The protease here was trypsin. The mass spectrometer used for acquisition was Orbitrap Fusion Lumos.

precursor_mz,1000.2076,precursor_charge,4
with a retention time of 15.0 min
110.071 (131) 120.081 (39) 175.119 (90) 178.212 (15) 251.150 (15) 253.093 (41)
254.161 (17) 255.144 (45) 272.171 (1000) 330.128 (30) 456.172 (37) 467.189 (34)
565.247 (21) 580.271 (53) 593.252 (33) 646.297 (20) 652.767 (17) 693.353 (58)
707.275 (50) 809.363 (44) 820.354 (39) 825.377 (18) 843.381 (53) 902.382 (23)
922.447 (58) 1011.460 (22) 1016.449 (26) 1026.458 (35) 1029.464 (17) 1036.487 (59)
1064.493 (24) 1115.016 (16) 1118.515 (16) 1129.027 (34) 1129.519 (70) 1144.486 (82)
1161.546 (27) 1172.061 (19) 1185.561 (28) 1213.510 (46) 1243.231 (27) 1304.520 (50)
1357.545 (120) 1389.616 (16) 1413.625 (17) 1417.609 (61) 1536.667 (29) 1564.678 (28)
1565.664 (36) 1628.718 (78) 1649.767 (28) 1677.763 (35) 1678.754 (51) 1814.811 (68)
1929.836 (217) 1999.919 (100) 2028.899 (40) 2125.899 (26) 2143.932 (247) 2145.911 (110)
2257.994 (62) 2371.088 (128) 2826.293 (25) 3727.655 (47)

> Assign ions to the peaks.
175.119 [y(1)] | 272.171 [y(2)] | 646.297 [y(5)] | 809.363 [y(6)] | 922.447 [y(7)] | 1036.487 [y(8)] | 1628.718 [y(13)] | 843.381 [b(7)] | 1029.464 [b(8)] | 1144.486 [b(9)] | 1304.520 [b(10)] | 652.767 [b(10)^2+] | 1417.609 [b(11)] | 1564.678 [b(12)] | 1677.763 [b(13)] | 1814.811 [b(14)] | 1929.836 [b(15)] | 2028.899 [b(16)] | 2143.932 [b(17)] | 1129.027 [b(18)^2+] | 1185.561 [b(19)^2+] | 254.161 [y(2)-H2O] | 255.144 [y(2)-NH3] | 1026.458 [y(17)-NH3^2+] | 825.377 [b(7)-H2O] | 1011.460 [b(8)-H2O] | 2125.899 [b(17)-H2O] | 1389.616 [a(11)] | 1649.767 [a(13)] | 251.150 [int. LH] | 253.093 [int. HD] | 330.128 [int. DVD] | 456.172 [int. PEND] | 467.189 [int. HDVD] | 707.275 [int. PENDHN] | 110.071 [imm H] | 120.081 [imm F] | 1129.519 [b(18)^2+ iso1] | 1678.754 [b(13) iso1]

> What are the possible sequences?
EALRDEEWDC[Carbamidomethyl]LFLHDVDLLPENDHNLYVC[Carbamidomethyl]DPR [high, 99%]

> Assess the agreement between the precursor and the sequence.
Theory gives m/z 1000.2085; the error is then -0.9 ppm.

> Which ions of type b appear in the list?
b7, b8, b9, b10, b11, b12, b13, b14, b15, b16, b17, b18 and b19.